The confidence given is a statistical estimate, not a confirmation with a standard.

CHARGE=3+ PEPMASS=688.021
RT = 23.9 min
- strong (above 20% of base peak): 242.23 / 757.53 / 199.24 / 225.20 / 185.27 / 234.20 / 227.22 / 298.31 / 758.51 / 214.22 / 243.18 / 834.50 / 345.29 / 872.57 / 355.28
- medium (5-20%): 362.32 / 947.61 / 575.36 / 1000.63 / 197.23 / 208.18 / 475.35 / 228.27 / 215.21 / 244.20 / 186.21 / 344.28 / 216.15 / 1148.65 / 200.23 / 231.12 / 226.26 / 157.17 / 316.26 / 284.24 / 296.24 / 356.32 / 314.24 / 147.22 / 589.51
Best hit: LQLATEENYKDPANIQSK (confidence 99%)
Modified residues: none | Monoisotopic mass: 2061.0378 Da | Share of listed intensity explained: 49% | Cleavages seen: 10 of 17 | From protein: Spectrin alpha chain isoform X1 (551291, A0A7M7IGA1) | Position in protein: 1537-1554 | Taxon: Apis mellifera
Matched peaks: 147.22 (y1+), 214.22 (a2+), 225.20 (b2-NH3+), 234.20 (y2+), 242.23 (b2+), 344.28 (y3-H2O+), 345.29 (y3-NH3+), 355.28 (b3+), 362.32 (y3+), 475.35 (y4+), 589.51 (y5+), 757.53 (y7+), 758.51 (y7+ 13C), 872.57 (y8+), 1000.63 (y9+)

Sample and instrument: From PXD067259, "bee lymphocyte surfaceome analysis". The sample is from Apis mellifera. Experimental condition: material: hemocytes; extract: cell-surface tryptic shaving peptides. Peptides were produced with trypsin as the protease. Acquisition details: instrument Orbitrap Exploris 240, fragmentation HCD. Low-resolution MS/MS; allow 0.5 m/z on fragment masses.